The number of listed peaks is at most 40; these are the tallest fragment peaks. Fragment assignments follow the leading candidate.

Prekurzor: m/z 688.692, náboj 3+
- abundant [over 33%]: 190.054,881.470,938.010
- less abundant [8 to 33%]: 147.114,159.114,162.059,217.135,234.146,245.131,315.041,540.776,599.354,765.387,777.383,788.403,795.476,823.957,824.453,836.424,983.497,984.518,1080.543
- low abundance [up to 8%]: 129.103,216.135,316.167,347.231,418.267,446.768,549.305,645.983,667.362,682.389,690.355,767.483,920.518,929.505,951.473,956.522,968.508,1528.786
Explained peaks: 129.10 y1-18; 147.11 y1; 162.06 a1; 190.05 b1; 216.14 y2-18; 217.14 PF-28 internal; 234.15 y2; 245.13 PF internal; 316.17 PFA internal; 347.23 y3; 418.27 y4; 540.78 y10^2; 549.31 y5; 667.36 precursor-64^3; 765.39 y7; 788.40 b6; 823.96 y15^2; 824.45 y15^2 isotope; 836.42 y8; 881.47 y16^2; 929.51 y17-17^2; 938.01 y17^2; 956.52 a8; 983.50 y9; 984.52 b8; 1080.54 y10
Call: [+42.0106]-M[+15.9949]IDTLRPVPFASEMAISK
Estimated probability: 0.99
Formula: C91H150N22O28S2 | Theoretical neutral mass: 2063.0431 Da | Species: Homo sapiens | Precursor neutral mass: 2063.054 Da | Stretches of unproven order: T4-R6, P7-V8, S12-E13

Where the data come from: The sample was sourced from Homo sapiens. Proteins were digested with trypsin. For these spectra the fragmentation method was HCD.